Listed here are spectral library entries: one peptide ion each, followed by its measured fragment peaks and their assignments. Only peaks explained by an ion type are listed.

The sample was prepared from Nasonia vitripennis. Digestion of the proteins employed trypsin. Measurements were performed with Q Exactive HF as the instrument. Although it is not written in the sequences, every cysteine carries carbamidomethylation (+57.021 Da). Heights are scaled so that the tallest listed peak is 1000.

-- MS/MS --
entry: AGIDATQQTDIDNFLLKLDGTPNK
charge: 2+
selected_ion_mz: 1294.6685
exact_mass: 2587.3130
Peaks
212.103 171 internal-PN
261.156 114 y2
286.139 100 internal-GID
357.175 167 b4
358.209 1000 y3
428.212 115 b5
498.267 173 y5-H2O
511.253 187 b6-H2O
516.278 603 y5
529.259 122 b6
631.304 346 y6
639.310 167 b7-H2O
657.322 196 b7
744.389 440 y7
785.372 185 b8
868.416 100 b9-H2O
872.486 505 y8
985.579 231 y9
1001.451 249 b10
1022.019 123 y18-NH3^2
1081.048 161 y19^2
1098.659 213 y10
1108.067 100 y20-NH3^2
1114.536 142 b11
1116.587 209 y20^2
1229.563 199 b12
1245.707 109 y11
1285.669 269 prec-H2O^2
1286.155 647 prec-NH3^2
1359.766 434 y12
1474.796 411 y13
1490.660 113 b14
1587.870 309 y14
1603.787 100 b15
1702.904 995 y15
1803.956 434 y16
1914.957 196 y17-NH3
1932.025 251 y17
2043.022 143 y18-NH3
2073.032 288 b19
2231.108 141 b21
Confidence: very strong, 99%

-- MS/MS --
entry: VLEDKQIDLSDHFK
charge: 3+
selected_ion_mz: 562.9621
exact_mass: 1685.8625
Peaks
120.081 387 immonium F
129.102 1000 y1-H2O
130.087 157 y1-NH3
147.113 215 y1
185.165 361 a2
213.160 89 b2
413.737 128 b7^2
633.298 117 y5
728.857 126 y12-H2O^2
737.861 117 y12^2
746.378 128 y6
794.408 99 y13^2
826.467 221 b7
861.410 197 y7
974.494 95 y8
Confidence: very strong, 99%